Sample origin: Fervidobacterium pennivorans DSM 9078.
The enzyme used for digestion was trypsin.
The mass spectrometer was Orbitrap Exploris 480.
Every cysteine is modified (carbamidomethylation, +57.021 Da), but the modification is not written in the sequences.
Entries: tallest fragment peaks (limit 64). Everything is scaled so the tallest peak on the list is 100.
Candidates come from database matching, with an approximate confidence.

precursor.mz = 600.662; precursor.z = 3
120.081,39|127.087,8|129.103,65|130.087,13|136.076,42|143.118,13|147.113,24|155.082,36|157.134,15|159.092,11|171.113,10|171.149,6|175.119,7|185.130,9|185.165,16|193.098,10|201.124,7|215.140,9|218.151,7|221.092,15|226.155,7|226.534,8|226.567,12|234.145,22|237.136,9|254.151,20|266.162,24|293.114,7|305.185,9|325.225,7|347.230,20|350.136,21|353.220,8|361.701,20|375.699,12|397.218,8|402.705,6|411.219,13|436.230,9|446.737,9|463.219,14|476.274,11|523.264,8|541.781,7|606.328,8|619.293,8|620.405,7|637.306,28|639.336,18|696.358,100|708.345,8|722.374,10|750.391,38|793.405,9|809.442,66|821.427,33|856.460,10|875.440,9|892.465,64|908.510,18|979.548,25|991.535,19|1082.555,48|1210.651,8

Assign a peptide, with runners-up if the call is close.
1. VQHASNLAAVIGYELSK (0.99)

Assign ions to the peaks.
mz,ion
129.10,y1-H2O
130.09,y1-NH3
136.08,immonium Y
143.12,AV-CO internal
147.11,y1
157.13,LA-CO internal
171.11,AV internal
185.13,LA internal
193.10,GY-CO internal
201.12,LS internal
221.09,GY internal
234.15,y2
293.11,YE internal
347.23,y3
350.14,GYE internal
375.70,b7^2
402.71,b8-NH3^2
411.22,b8^2
436.23,b4
446.74,b9^2
463.22,IGYE internal
476.27,y4
523.26,b5
619.29,b6-H2O
637.31,b6
639.34,y5
696.36,y6
750.39,b7
809.44,y7
821.43,b8
875.44,b9-NH3
892.47,b9
908.51,y8
979.55,y9
991.54,b10